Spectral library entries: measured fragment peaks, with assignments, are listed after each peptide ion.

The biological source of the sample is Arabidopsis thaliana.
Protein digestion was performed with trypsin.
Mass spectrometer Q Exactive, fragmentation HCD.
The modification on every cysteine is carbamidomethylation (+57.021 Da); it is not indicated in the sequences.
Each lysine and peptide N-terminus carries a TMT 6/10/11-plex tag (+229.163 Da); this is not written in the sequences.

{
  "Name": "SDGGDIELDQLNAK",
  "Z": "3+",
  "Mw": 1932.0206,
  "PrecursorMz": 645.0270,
  "MZ": [110.07, 120.08, 133.06, 136.08, 175.12, 197.13, 201.13, 215.14, 225.13, 226.73, 229.12, 230.17, 243.14, 244.10, 248.18, 276.17, 340.15, 357.18, 376.28, 432.24, 447.32, 473.34, 544.34, 546.28, 561.36, 561.47, 572.33, 589.32, 660.31, 661.31, 661.45, 674.46, 774.40, 785.49, 875.46, 903.44, 917.55, 1016.54, 1017.56, 1131.55],
  "RelativeIntensity": [15, 8, 5, 8, 5, 7, 4, 4, 5, 21, 9, 40, 4, 11, 21, 7, 5, 5, 44, 9, 31, 5, 13, 5, 67, 5, 7, 4, 4, 100, 4, 21, 43, 11, 7, 70, 6, 4, 4, 17],
  "assignment": ["", "", "", "", "", "", "internal DI-CO", "internal IE-CO", "internal IE-H2O", "", "internal DI", "intact tag", "internal IE", "internal DQ", "", "", "", "internal LDQ", "y1", "b2", "y2", "", "y3-NH3", "b4", "y3", "", "", "", "", "b5", "", "y4", "b6", "y5-NH3", "a7", "b7", "y6", "b8", "b8 isotope", "b9"]
}
Posterior probability: 99%

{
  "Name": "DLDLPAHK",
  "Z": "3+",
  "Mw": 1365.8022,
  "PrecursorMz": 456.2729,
  "MZ": [110.07, 120.08, 141.10, 156.08, 169.10, 175.12, 220.07, 226.71, 230.17, 248.18, 257.17, 273.21, 292.69, 297.68, 315.26, 317.22, 341.21, 343.25, 345.20, 367.23, 376.27, 430.28, 458.28, 501.32, 506.72, 513.25, 513.33, 570.33, 573.31, 584.37, 606.29, 606.79, 658.40, 674.36, 681.42, 686.39, 783.45, 854.48, 1055.45, 1190.59],
  "RelativeIntensity": [49, 3, 6, 4, 3, 3, 2, 4, 41, 7, 45, 4, 9, 4, 2, 3, 10, 3, 18, 2, 49, 2, 10, 4, 10, 5, 30, 3, 100, 18, 3, 10, 6, 15, 10, 33, 4, 5, 2, 3],
  "assignment": ["immonium H", "", "internal PA-CO", "", "internal PA", "", "", "", "intact tag", "", "y2²⁺", "", "y3²⁺", "", "", "", "y4²⁺", "", "b1", "", "y1", "a2", "b2", "", "", "", "y2", "", "b3", "y3", "", "", "a4", "", "y4", "b4", "b5", "b6", "", ""]
}
Posterior probability: 99%

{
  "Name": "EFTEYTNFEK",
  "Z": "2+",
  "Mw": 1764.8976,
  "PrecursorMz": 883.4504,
  "MZ": [120.08, 205.39, 226.72, 230.17, 236.39, 248.18, 331.22, 359.21, 376.28, 506.28, 736.37, 766.43, 867.47, 1608.80],
  "RelativeIntensity": [12, 10, 100, 72, 7, 26, 9, 18, 19, 11, 18, 10, 11, 18],
  "assignment": ["immonium F", "", "", "intact tag", "", "", "a1", "b1", "y1", "b2", "b4", "y4", "y5", ""]
}
Posterior probability: 99%

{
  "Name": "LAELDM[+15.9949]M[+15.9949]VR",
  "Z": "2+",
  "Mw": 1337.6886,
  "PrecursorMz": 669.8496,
  "MZ": [110.07, 120.08, 136.08, 158.09, 175.12, 221.09, 226.72, 230.17, 248.18, 258.17, 315.26, 343.25, 376.28, 404.19, 414.29, 440.26, 467.22, 499.27, 504.26, 543.33, 556.29, 568.26, 585.84, 592.85, 605.35, 605.85, 637.85, 641.38, 656.41, 702.40, 743.45, 750.36, 771.44, 854.48, 868.44, 937.51, 1053.56, 1054.57, 1056.58, 1181.60],
  "RelativeIntensity": [25, 18, 9, 5, 19, 19, 18, 61, 15, 5, 13, 18, 12, 9, 7, 15, 7, 9, 6, 10, 15, 6, 5, 11, 7, 100, 24, 18, 5, 7, 7, 7, 26, 7, 6, 5, 6, 9, 8, 8],
  "assignment": ["", "", "", "y1-NH3", "y1", "", "", "intact tag", "", "", "a1", "b1", "", "", "b2", "", "", "", "y4-CH4SO", "b3", "", "y4", "", "", "", "", "precursor-CH4SO²⁺", "", "b4", "", "a5", "", "b5", "b6-CH4SO", "", "", "", "", "", ""]
}
Posterior probability: 99%